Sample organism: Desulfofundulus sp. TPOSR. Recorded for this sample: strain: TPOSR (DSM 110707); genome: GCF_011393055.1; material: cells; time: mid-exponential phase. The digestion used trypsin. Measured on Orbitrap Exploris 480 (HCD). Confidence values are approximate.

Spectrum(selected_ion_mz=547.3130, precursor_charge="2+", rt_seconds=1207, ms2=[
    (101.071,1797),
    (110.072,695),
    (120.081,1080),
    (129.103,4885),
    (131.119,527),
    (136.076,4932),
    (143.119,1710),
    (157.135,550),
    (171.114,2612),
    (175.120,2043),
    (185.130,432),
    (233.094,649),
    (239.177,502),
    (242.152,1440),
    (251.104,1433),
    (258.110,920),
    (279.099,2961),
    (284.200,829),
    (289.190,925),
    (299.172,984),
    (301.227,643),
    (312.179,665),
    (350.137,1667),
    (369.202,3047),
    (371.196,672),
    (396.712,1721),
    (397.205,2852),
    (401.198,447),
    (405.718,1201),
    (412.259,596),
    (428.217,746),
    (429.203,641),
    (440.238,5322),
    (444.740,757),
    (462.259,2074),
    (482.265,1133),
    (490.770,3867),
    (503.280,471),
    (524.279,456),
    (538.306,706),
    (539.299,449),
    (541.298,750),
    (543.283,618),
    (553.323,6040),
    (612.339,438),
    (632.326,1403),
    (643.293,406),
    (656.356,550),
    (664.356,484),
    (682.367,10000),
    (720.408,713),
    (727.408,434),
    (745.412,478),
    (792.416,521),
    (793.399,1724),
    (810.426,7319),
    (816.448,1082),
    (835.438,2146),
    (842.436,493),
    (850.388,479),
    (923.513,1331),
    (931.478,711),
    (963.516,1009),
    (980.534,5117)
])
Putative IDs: {"IGLQELAGHR": "99%"}
Modified residues: none | Elemental formula: C47H80N16O14 | Precursor mass error: +6.8 ppm | Intensity explained: 67% | Bonds covered: 9 of 9 | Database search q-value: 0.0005 | From protein: Formylmethanofuran dehydrogenase, subunit E (SAMN02745219_02682, A0A1M6JRN0) | Observed mass: 1092.611 Da
Ion assignments: 101.071 is immonium Q, 110.072 is immonium H, 143.119 is a2, 157.135 is internal LA-CO, 171.114 is b2, 175.120 is y1, 185.130 is internal LA, 242.152 is internal LQ, 258.110 is internal QE, 284.200 is b3, 299.172 is internal GLQ, 312.179 is y2, 369.202 is y3, 371.196 is internal LQE, 396.712 is y7-H2O^2, 397.205 is y7-NH3^2, 405.718 is y7^2, 412.259 is b4, 428.217 is internal GLQE, 440.238 is y4, 462.259 is y8^2, 490.770 is y9^2, 524.279 is b5-NH3, 538.306 is precursor-H2O^2, 541.298 is b5, 553.323 is y5, 664.356 is y6-H2O, 682.367 is y6, 792.416 is y7-H2O, 793.399 is y7-NH3, 810.426 is y7, 923.513 is y8, 980.534 is y9